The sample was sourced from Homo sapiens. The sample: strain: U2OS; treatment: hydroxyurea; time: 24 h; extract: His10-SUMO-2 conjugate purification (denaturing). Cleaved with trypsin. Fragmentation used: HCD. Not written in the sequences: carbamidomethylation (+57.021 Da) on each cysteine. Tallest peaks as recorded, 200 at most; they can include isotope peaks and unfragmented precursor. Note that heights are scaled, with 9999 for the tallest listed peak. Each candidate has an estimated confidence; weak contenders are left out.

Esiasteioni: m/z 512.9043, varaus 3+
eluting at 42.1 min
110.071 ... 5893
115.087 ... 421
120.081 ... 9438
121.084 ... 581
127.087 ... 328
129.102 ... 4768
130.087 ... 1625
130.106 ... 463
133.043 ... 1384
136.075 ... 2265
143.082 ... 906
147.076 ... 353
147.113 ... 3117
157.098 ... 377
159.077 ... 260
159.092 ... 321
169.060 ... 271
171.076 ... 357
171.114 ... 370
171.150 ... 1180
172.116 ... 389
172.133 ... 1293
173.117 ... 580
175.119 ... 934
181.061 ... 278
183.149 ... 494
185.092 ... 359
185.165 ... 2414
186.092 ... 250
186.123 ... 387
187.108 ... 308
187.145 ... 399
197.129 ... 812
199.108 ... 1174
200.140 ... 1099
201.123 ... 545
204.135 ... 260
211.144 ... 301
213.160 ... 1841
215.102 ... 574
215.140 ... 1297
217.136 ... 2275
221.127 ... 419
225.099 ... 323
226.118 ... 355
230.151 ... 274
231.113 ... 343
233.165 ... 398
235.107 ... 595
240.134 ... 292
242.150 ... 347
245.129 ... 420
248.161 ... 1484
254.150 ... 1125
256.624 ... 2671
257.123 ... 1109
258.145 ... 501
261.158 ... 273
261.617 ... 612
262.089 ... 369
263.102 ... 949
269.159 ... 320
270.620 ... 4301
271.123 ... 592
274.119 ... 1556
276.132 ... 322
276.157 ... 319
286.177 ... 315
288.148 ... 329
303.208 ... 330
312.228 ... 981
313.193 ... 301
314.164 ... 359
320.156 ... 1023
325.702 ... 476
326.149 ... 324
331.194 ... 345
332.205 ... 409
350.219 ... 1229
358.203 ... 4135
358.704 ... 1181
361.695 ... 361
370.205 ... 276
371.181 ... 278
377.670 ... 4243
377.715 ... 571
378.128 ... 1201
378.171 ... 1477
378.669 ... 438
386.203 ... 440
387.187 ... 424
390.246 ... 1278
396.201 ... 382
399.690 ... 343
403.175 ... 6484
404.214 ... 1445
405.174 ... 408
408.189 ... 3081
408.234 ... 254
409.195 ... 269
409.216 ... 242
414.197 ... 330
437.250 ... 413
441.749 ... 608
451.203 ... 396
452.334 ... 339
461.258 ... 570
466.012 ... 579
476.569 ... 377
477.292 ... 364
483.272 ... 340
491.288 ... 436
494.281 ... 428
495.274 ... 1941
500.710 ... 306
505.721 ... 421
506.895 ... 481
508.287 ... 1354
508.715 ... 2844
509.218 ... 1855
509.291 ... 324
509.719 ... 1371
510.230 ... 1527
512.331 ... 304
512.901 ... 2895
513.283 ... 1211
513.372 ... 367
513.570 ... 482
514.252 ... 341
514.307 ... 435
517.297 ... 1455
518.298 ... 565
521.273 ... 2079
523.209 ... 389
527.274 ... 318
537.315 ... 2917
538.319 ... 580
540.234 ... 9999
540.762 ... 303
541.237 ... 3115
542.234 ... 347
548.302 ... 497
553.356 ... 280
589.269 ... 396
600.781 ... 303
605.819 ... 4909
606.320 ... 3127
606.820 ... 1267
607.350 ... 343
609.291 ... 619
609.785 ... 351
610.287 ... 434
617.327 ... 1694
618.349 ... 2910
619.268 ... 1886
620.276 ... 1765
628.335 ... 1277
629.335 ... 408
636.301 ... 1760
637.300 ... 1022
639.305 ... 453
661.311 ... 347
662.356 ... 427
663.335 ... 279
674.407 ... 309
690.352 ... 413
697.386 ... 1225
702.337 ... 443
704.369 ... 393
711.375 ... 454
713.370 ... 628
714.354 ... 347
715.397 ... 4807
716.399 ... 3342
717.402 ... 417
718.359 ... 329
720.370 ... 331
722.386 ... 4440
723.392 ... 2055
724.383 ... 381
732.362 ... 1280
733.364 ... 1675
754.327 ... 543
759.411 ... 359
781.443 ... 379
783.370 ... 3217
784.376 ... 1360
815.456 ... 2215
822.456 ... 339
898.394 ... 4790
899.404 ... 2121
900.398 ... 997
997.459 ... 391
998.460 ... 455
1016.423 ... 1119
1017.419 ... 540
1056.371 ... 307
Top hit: RMDHVDFDICTK
Certainty: 0.99
Molecular formula: C64H101N19O21S2
Precursor mass error: +3.2 ppm
Bond coverage: 10 of 11
Observed mass: 1535.691 Da
Fragment assignments: 110.071 = H immonium, 120.081 = F immonium, 121.084 = F immonium iso1, 129.102 = y1-H2O, 130.087 = y1-NH3, 130.106 = y1-H2O iso1, 133.043 = C(cam) immonium, 147.113 = y1, 187.108 = internal VD-CO, 215.102 = internal VD, 230.151 = y2-H2O, 235.107 = internal DF-CO, 248.161 = y2, 261.617 = b4-H2O++, 263.102 = internal DF, 270.620 = b4++, 271.123 = b4++ iso1, 274.119 = internal IC, 288.148 = b2, 320.156 = b5++, 377.670 = b6++, 378.128 = internal DFD, 378.171 = b6++ iso1, 378.669 = b6++ iso2, 403.175 = b3, 408.189 = y3, 409.195 = y3 iso1, 451.203 = b7++, 506.895 = parent-H2O+++, 508.715 = b8++, 509.218 = b8++ iso1, 509.719 = b8++ iso2, 512.901 = parent+++, 521.273 = y4, 523.209 = b4-NH3, 540.234 = b4, 541.237 = b4 iso1, 619.268 = y5-NH3, 636.301 = y5, 637.300 = y5 iso1, 639.305 = b5, 754.327 = b6, 783.370 = y6, 784.376 = y6 iso1, 898.394 = y7, 899.404 = y7 iso1, 997.459 = y8, 998.460 = y8 iso1, 1016.423 = b8, 1017.419 = b8 iso1